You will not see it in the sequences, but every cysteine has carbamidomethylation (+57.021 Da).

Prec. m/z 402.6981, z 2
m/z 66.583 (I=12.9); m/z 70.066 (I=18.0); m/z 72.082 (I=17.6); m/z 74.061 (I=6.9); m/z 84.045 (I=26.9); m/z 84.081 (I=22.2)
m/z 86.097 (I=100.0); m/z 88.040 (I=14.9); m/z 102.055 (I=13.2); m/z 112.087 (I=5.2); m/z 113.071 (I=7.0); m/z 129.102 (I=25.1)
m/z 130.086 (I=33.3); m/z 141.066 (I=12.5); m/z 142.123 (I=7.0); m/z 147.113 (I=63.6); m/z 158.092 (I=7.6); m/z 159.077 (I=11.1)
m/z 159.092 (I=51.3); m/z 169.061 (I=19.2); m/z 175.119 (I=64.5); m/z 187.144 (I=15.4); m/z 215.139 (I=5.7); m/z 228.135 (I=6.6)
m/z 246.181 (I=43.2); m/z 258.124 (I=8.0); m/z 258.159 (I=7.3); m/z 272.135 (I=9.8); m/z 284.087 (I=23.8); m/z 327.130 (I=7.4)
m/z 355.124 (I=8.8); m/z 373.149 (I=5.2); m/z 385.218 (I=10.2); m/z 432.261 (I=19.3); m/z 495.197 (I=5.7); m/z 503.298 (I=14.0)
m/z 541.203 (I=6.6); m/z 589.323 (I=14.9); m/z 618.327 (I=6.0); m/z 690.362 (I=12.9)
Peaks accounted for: y1 at 147.11 | y2 at 246.18 | y3 at 432.26 | y4 at 503.30 | y5 at 618.33 | y1-H2O at 129.10 | y1-NH3 at 130.09 | b2-H2O at 169.06 | b3-H2O at 284.09 | b4-H2O at 355.12 | b5-H2O at 541.20 | a1 at 102.06 | a2 at 159.08 | internal AW at 258.12 | internal DAW at 373.15 | immonium V at 72.08 | immonium E-H2O at 84.05 | immonium K-NH3 at 84.08 | immonium D at 88.04 | immonium W at 159.09
Top hit: EGDAWVK
Reliability: 99%
Mods: none; Molecular formula: C36H53N9O12; Theoretical neutral mass: 803.3814 Da; Precursor mass error: +0.3 ppm; Precursor neutral mass: 803.382 Da; Residues the ladder does not order: E1-G2

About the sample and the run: Sample from Myxococcus xanthus DK 1622. enzyme=trypsin. MS used: Q Exactive.